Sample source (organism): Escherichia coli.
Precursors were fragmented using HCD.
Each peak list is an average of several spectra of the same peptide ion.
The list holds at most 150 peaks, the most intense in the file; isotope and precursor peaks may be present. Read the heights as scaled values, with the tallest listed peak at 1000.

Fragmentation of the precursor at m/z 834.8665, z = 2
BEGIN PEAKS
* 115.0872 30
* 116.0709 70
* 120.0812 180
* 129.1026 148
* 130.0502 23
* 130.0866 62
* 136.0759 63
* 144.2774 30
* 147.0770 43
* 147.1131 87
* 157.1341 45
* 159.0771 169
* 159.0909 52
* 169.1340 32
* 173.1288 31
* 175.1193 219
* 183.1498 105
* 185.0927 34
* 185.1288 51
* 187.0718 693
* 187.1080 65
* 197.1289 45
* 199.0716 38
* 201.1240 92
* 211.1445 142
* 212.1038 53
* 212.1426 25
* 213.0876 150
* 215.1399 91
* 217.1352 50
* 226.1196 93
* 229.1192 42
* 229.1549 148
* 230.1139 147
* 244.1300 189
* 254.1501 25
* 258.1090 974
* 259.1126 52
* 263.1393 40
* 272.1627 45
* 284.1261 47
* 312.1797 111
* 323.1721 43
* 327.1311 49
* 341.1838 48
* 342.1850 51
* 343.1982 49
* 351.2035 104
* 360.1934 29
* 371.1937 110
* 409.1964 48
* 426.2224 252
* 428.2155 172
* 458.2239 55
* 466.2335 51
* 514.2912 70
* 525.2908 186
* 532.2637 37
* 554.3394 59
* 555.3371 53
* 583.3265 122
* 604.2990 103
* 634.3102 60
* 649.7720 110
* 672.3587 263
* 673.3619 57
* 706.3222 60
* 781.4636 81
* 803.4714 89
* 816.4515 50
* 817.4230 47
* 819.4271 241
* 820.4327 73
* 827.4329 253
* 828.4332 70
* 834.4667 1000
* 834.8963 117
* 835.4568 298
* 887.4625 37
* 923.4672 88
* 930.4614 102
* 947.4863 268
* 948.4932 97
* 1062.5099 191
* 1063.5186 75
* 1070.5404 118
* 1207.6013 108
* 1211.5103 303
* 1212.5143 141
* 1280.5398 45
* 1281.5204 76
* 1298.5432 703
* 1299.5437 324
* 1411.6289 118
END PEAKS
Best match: DAALSC(+45.99)DQFFVNHR
Match confidence: high
Mods: methylthio (MMTS) blocking on C6
Molecular formula: C71H105N21O22S2
Calculated monoisotopic mass: 1667.7184 Da
Peak annotations: 120.0812 [imm. F], 157.1341 [internal AL-CO], 159.0771 [a2], 173.1288 [internal LS-CO], 175.1193 [y1], 185.1288 [internal AL], 187.0718 [b2], 201.1240 [internal LS], 230.1139 [a3], 254.1501 [internal ALS-H2O], 258.1090 [b3], 259.1126 [b3 isotope], 272.1627 [internal ALS], 312.1797 [y2], 343.1982 [a4], 371.1937 [b4], 409.1964 [y3-NH3], 426.2224 [y3], 458.2239 [b5], 525.2908 [y4], 649.7720 [y10 2+], 672.3587 [y5], 673.3619 [y5 isotope], 706.3222 [y11 2+], 819.4271 [y6], 820.4327 [y6 isotope], 930.4614 [y7-NH3], 947.4863 [y7], 948.4932 [y7 isotope], 1062.5099 [y8], 1063.5186 [y8 isotope], 1211.5103 [y9], 1212.5143 [y9 isotope], 1280.5398 [y10-H2O], 1281.5204 [y10-NH3], 1298.5432 [y10], 1299.5437 [y10 isotope], 1411.6289 [y11]